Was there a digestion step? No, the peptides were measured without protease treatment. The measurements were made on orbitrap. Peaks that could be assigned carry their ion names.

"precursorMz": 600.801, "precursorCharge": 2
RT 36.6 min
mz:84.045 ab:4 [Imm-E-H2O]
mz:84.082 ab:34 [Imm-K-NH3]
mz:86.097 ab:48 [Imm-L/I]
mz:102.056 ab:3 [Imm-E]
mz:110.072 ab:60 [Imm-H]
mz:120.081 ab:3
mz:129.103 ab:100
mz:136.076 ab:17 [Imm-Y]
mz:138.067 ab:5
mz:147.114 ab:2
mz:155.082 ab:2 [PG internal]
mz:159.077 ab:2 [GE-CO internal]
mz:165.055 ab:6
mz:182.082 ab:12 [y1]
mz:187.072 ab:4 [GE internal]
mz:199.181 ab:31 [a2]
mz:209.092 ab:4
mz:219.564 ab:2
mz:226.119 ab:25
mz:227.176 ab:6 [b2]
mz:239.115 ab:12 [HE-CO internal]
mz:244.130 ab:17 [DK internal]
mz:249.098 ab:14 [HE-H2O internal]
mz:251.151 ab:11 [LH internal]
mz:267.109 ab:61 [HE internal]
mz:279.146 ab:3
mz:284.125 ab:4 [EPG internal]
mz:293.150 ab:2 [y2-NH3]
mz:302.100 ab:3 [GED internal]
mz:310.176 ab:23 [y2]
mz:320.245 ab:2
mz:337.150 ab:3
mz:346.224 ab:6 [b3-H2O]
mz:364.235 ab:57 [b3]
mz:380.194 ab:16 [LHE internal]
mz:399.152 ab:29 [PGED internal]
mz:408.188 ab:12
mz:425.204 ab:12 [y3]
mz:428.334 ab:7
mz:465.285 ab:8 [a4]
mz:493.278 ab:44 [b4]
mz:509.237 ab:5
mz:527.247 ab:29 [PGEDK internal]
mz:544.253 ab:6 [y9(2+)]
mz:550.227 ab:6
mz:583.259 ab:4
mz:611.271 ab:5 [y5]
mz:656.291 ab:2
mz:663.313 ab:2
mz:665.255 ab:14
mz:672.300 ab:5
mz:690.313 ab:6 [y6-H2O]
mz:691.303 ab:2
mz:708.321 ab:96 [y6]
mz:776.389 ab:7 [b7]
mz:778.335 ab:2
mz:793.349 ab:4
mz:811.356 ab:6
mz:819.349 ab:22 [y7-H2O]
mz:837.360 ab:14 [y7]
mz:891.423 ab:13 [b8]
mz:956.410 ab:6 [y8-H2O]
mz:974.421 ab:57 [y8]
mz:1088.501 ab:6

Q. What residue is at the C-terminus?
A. Y, tyrosine.

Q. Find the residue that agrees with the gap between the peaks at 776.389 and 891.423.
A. The spacing comes out at 115.034. That corresponds to aspartate (D), residue mass 115.027.

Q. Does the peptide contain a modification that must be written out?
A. No modifications to list.

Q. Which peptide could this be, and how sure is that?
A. ILHEPGEDKY
ID confidence: high, 99%

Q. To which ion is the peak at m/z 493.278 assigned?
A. m/z 493.278 is due to b4, that is, the first 4 residues (ILHE), charge 1+.